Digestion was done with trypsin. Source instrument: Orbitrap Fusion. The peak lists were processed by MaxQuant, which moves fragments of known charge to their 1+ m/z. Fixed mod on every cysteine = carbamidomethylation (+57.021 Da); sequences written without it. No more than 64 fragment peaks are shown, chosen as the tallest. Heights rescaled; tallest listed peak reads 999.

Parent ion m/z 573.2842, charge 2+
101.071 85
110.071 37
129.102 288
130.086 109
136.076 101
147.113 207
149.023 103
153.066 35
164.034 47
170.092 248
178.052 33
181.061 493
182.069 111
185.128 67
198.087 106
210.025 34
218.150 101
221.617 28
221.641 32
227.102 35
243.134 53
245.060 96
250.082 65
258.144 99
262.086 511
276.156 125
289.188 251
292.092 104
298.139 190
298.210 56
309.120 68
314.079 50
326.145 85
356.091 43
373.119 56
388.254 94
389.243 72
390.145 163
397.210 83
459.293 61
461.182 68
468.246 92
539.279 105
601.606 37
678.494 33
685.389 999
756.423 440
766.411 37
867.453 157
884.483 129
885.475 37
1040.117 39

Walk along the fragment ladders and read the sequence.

Precursor m/z 573.2842 at 2+ works out to 1144.554 Da neutral mass.

Here is the y series, read from the C-terminus and starting from water plus a proton (19.018):
y1 147.113: +128.095 = K
y2 218.150: +71.037 = A
y3 289.188: +71.038 = A
y4 388.254: +99.066 = V
y5 459.293: +71.039 = A
y7 685.389: +226.096 = perhaps E + P (order unknown)
y8 756.423: +71.034 = A
y9 884.483: +128.060 = Q
Interval from the last y ion to the full peptide (MH+): 261.08 = perhaps C(+57.02) + T, or M(+15.99) + N (order unknown)

The b series goes from the N-terminus, and its starting value is a proton (1.007):
b2 262.086: +261.079 = perhaps C(+57.02) + T, or M(+15.99) + N (order unknown)
b3 390.145: +128.059 = Q
b4 461.182: +71.037 = A

That gives [gap 261.079]QA[gap 226.096]AVAAK; these steps do not settle the rest.

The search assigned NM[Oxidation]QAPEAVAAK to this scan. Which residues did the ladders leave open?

- NM[Oxidation]: calculated 261.078, observed 261.079
- PE: calculated 226.095, observed 226.096
The peptide's calculated mass is 1144.555 Da.

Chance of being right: 0.99
Peak annotations:
mz,ion
101.071,imm. Q
129.102,y1-H2O+
130.086,y1-NH3+
147.113,y1+
198.087,b2-CH4SO+
218.150,y2+
227.102,internal PE
245.060,b2-NH3+
262.086,b2+
289.188,y3+
298.139,internal APE
326.145,b3-CH4SO+
373.119,b3-NH3+
388.254,y4+
390.145,b3+
397.210,internal PEAV
459.293,y5+
461.182,b4+
468.246,internal PEAVA
685.389,y7+
756.423,y8+
867.453,y9-NH3+
884.483,y9+